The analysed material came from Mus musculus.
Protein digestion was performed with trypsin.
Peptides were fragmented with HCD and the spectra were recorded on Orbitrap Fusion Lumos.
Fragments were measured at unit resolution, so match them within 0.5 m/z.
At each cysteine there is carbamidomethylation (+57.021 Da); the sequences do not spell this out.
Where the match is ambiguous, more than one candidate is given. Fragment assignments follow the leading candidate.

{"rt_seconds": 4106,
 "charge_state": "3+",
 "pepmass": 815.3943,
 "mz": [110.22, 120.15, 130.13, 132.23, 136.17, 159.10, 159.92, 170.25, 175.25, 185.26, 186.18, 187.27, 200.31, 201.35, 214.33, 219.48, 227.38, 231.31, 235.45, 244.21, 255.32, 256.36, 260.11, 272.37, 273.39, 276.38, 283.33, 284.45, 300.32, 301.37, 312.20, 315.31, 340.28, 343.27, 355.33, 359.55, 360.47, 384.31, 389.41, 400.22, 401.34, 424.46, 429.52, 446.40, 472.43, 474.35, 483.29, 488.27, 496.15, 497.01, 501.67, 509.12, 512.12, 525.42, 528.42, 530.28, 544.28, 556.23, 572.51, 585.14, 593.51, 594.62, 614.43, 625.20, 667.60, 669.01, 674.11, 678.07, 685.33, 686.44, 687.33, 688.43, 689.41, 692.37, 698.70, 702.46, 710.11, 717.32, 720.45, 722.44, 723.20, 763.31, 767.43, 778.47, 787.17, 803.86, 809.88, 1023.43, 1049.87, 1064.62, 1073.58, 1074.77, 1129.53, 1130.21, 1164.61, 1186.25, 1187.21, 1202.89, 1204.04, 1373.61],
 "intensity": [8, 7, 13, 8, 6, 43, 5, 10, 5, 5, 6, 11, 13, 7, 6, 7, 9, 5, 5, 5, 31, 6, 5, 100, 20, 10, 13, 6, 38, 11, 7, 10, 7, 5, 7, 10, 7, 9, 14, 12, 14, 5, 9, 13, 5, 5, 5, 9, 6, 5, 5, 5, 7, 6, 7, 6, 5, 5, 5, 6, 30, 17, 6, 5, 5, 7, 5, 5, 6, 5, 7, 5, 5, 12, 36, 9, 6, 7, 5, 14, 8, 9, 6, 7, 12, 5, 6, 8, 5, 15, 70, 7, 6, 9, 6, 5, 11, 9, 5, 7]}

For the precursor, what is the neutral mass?
A neutral mass of 2443.161 Da follows from (m/z − 1.00728) × 3.

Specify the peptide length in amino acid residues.
The peptide is 21 residues long.

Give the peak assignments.
- 175.25: y1
- 446.40: y4
- 593.51: y5
- 692.37: y6
- 722.44: y13²⁺
- 787.17: y14²⁺
- 300.32: b2
- 401.34: b3
- 698.70: b11²⁺
- 384.31: b3-NH3
- 272.37: a2
- 110.22: imm(H)
- 120.15: imm(F)
- 159.10: imm(W)

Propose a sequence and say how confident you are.
WLTEENVEAWHTANAVFSPSR
Chance of being right: 0.99

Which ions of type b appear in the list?
b2, b3 and b11.

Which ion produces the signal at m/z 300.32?
The annotation at m/z 300.32 is b2, which stands for the first 2 residues (WL), charge 1+.

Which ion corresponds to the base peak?
The ion a2 gives the peak at m/z 272.37; it corresponds to the first 2 residues (WL), charge 1+, minus CO.

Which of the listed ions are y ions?
y1, y4, y5, y6, y13 and y14.